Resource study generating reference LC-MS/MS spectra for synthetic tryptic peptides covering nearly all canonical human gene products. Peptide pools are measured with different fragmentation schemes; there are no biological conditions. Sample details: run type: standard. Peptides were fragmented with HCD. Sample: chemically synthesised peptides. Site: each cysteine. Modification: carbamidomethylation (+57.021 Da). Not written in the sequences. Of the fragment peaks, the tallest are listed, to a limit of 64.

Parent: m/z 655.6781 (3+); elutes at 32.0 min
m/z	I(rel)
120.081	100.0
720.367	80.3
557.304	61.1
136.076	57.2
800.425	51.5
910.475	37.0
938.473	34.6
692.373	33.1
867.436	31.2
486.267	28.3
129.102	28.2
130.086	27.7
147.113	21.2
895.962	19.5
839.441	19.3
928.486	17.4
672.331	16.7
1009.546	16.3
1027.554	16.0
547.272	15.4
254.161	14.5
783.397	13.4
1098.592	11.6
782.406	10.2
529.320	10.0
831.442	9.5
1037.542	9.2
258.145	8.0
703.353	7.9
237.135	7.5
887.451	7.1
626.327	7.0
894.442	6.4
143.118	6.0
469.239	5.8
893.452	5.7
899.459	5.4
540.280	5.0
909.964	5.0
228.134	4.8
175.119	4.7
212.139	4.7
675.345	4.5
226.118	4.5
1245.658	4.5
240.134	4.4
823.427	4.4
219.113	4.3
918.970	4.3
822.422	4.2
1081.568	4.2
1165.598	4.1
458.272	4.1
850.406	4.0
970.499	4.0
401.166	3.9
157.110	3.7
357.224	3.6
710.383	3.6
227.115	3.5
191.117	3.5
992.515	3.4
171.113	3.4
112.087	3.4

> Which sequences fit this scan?
#1 RSLEAYFAVQPRPSSEK [0.99]

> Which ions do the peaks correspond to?
147.113: y(1)
547.272: y(5)
800.425: y(7)
928.486: y(8)
1027.554: y(9)
1098.592: y(10)
1245.658: y(11)
357.224: b(3)
486.267: b(4)
557.304: b(5)
720.367: b(6)
867.436: b(7)
938.473: b(8)
1037.542: b(9)
1165.598: b(10)
909.964: b(16)^2+
129.102: y(1)-18
130.086: y(1)-17
258.145: y(2)-18
783.397: y(7)-17
910.475: y(8)-18
1009.546: y(9)-18
1081.568: y(10)-17
895.962: y(16)-18^2+
227.115: b(2)-17
469.239: b(4)-17
540.280: b(5)-17
850.406: b(7)-17
458.272: a(4)
692.373: a(6)
839.441: a(7)
143.118: int AV-28
171.113: int AV
191.117: int FA-28
219.113: int FA
226.118: int QP
228.134: int VQ
254.161: int PR
401.166: int PSSE
112.087: immonium R-17
120.081: immonium F
136.076: immonium Y

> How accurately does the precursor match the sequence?
Expected m/z 655.6778; deviation +0.5 ppm.

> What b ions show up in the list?
b3, b4, b5, b6, b7, b8, b9, b10 and b16.

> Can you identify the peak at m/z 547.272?
Ion y(5) is the peak at m/z 547.272: the last 5 residues (PSSEK), charge 1+.